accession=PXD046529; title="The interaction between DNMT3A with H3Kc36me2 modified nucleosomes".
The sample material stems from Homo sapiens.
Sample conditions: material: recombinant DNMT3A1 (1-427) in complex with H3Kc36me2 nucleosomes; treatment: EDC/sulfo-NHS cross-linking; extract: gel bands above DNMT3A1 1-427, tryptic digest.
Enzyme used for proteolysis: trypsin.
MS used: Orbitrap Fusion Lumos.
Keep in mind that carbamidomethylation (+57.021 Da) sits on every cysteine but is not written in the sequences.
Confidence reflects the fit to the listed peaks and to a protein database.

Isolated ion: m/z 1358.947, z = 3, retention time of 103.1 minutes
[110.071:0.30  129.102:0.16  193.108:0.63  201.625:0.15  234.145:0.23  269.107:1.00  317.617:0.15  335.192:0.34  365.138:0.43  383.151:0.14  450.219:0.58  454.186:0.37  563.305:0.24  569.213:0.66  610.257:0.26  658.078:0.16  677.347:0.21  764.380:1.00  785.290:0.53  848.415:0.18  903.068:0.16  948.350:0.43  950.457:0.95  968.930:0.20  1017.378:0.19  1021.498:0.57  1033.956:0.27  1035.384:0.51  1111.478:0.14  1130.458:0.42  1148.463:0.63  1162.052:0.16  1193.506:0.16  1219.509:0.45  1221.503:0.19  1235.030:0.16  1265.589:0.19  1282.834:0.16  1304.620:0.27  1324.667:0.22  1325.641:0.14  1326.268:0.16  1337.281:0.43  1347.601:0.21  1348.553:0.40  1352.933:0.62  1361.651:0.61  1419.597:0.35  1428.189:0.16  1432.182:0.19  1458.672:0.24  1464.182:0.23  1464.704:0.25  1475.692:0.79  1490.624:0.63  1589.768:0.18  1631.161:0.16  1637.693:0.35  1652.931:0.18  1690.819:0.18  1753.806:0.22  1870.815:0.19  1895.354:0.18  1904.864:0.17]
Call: HMNADTDYSIAEAAFN(deam)KGETAM(ox)TINGPWAWSNIDTSK
Conf.: favoured
Not ruled out: HMNADTDYSIAEAAFNKGETAM(ox)TIN(deam)GPWAWSNIDTSK (outside chance)
Too few site-determining ions to place the modification firmly.
From protein: Maltose/maltodextrin-binding periplasmic protein (malE, P0AEX9) | Observed mass: 4073.819 Da
Identified fragments under the best match:
[110.071:0.30 [imm(H)]  129.102:0.16 [y1-H2O]  193.108:0.63 [?]  201.625:0.15 [?]  234.145:0.23 [y2]  269.107:1.00 [b2]  317.617:0.15 [?]  335.192:0.34 [y3]  365.138:0.43 [b3-H2O]  383.151:0.14 [b3]  450.219:0.58 [y4]  454.186:0.37 [b4]  563.305:0.24 [y5]  569.213:0.66 [b5]  610.257:0.26 [b11^2]  658.078:0.16 [?]  677.347:0.21 [y6]  764.380:1.00 [y7]  785.290:0.53 [b7]  848.415:0.18 [?]  903.068:0.16 [?]  948.350:0.43 [b8]  950.457:0.95 [y8]  968.930:0.20 [?]  1017.378:0.19 [b9-H2O]  1021.498:0.57 [y9]  1033.956:0.27 [?]  1035.384:0.51 [b9]  1111.478:0.14 [b21-NH3^2]  1130.458:0.42 [b10-H2O]  1148.463:0.63 [b10]  1162.052:0.16 [y21^2]  1193.506:0.16 [b22^2]  1219.509:0.45 [b11]  1221.503:0.19 [?]  1235.030:0.16 [b23-H2O^2]  1265.589:0.19 [?]  1282.834:0.16 [?]  1304.620:0.27 [y11]  1324.667:0.22 [?]  1325.641:0.14 [?]  1326.268:0.16 [?]  1337.281:0.43 [?]  1347.601:0.21 [?]  1348.553:0.40 [b12]  1352.933:0.62 [parent-H2O^3]  1361.651:0.61 [y12]  1419.597:0.35 [b13]  1428.189:0.16 [?]  1432.182:0.19 [y27-CH4SO^2]  1458.672:0.24 [y13-NH3]  1464.182:0.23 [y27^2]  1464.704:0.25 [?]  1475.692:0.79 [y13]  1490.624:0.63 [b14]  1589.768:0.18 [?]  1631.161:0.16 [?]  1637.693:0.35 [b15]  1652.931:0.18 [?]  1690.819:0.18 [?]  1753.806:0.22 [y32^2]  1870.815:0.19 [b34^2]  1895.354:0.18 [y35-NH3^2]  1904.864:0.17 [?]]